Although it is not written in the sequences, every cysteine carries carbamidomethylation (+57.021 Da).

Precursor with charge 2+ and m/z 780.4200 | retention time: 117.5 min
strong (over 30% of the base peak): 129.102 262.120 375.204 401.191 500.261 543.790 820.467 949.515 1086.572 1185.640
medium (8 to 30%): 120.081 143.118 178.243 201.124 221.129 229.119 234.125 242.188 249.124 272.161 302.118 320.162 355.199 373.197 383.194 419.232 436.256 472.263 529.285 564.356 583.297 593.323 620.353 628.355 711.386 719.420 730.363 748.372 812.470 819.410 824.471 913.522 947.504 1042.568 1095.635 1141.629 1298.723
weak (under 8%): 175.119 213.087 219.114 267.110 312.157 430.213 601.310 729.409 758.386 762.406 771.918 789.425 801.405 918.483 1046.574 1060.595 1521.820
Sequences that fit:
- NFLVHETVGFAGIR, 0.99
Modifications: none
Theoretical neutral mass: 1558.8256 Da
Precursor error: -0.1 ppm
Bond coverage: 8 of 13
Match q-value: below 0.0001
Species: Caenorhabditis elegans
Observed mass: 1558.825 Da
Order not shown by the fragments: N1-F2, G9-I13
Assigned peaks: 120.08 = imm F | 175.12 = y1 | 201.12 = int(TV) | 219.11 = int(FA) | 234.13 = a2 | 262.12 = b2 | 267.11 = int(HE) | 375.20 = b3 | 543.79 = y10^2 | 593.32 = y11^2 | 620.35 = y6 | 719.42 = y7 | 820.47 = y8 | 949.52 = y9 | 1086.57 = y10 | 1185.64 = y11 | 1298.72 = y12

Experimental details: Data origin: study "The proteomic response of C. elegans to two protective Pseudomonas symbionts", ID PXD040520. Sample species: Caenorhabditis elegans. The sample: material: whole body; genotype: wild type; treatment: Pseudomonas lurida MYb11; time: 12 h post L4 (young adult); medium: peptone-free medium plates. The sample was digested using trypsin. Instrument used: Orbitrap Fusion Lumos. Fragmentation used: HCD.